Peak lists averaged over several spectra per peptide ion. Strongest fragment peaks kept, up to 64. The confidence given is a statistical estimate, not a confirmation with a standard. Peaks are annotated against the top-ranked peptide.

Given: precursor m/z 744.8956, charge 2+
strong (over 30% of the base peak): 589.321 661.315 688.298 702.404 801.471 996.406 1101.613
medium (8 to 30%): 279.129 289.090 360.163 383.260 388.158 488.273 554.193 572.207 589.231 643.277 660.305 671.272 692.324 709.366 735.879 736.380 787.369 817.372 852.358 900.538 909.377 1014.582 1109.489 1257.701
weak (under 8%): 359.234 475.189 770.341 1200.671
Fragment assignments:
y3+	359.234
y4+	488.273
y5+	589.321
y6+	702.404
y7+	801.471
y8+	900.538
y9+	1014.582
y10+	1101.613
y11+	1200.671
y12+	1257.701
y13++	709.366
b3+	289.090
b4+	388.158
b5+	475.189
b6+	589.231
b7+	688.298
b8+	787.369
b6-NH3+	572.207
b7-NH3+	671.272
b8-NH3+	770.341
a4+	360.163
a7+	660.305
p-H2O++	735.879
p-H2O++ isotope	736.380
Peptide: AC(cam)GVSNVVLTEALR (very high, 99%)
Modifications: carbamidomethylation on C2
Bond coverage: 11 of 13
Order taken from the database: A12-R14

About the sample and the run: The analysed material came from Zea mays. How were the ions fragmented? By CID.